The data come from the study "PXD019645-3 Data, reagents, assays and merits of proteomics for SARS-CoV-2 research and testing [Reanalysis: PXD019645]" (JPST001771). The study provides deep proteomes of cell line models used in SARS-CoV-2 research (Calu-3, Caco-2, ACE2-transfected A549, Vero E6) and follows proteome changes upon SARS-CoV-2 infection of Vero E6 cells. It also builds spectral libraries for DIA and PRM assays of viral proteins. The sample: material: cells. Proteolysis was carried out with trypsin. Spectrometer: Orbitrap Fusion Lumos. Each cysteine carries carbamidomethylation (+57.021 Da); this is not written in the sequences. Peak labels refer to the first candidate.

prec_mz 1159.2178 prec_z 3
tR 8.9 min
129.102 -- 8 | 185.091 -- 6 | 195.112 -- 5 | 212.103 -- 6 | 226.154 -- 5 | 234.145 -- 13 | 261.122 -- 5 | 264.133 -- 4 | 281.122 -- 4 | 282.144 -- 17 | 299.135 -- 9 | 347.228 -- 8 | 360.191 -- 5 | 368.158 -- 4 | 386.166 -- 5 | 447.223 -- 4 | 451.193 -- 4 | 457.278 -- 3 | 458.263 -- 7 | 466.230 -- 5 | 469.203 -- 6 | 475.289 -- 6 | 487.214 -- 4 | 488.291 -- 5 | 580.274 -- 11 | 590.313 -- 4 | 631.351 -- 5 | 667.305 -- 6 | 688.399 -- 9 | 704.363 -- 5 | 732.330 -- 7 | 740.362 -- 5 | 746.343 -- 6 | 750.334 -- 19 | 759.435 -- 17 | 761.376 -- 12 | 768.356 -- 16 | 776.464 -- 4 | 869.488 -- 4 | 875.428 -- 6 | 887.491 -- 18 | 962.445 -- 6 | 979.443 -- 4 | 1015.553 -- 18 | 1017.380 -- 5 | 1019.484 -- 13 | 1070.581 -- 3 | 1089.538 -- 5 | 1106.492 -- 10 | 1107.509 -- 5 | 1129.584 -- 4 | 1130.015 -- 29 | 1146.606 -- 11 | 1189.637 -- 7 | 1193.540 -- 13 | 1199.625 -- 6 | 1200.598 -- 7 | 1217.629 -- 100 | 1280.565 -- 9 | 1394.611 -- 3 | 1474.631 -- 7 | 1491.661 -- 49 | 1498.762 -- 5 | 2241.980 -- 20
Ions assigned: 234.145 y2, 347.228 y3, 475.289 y4, 590.313 y5, 704.363 y6, 761.376 y7, 875.428 y8, 962.445 y9, 1019.484 y10, 1106.492 y11, 1193.540 y12, 1280.565 y13, 1394.611 y14, 1491.661 y15, 746.343 y15^2, 1130.015 y23^2, 226.154 b2, 195.112 b3^2, 488.291 b4, 688.399 b6, 759.435 b7, 887.491 b8, 1015.553 b9, 1146.606 b10, 1217.629 b11, 1498.762 b14, 129.102 y1-H2O, 457.278 y4-H2O, 458.263 y4-NH3, 1474.631 y15-NH3, 2241.980 y23-NH3, 869.488 b8-H2O, 1129.584 b10-NH3, 1199.625 b11-H2O, 1200.598 b11-NH3, 1089.538 b21-H2O^2, 1189.637 a11, 185.091 internal PS, 212.103 internal PN, 261.122 internal PY, 264.133 internal PPS-H2O, 281.122 internal PSN-H2O, 282.144 internal PPS, 299.135 internal PSN, 360.191 internal PYV, 386.166 internal SPSN, 447.223 internal PYVS, 466.230 internal PPSPS, 487.214 internal PSNST, 580.274 internal PPSPSN
Best hit: KPYVSLAQQMAPPSPSNSTPNSSSGSNGNDQLSK
Confidence in the match: almost certain
Formula: C144H231N43O55S; Monoisotopic mass: 3474.6321 Da; Intensity explained: 86%; Bond coverage: 24 of 33; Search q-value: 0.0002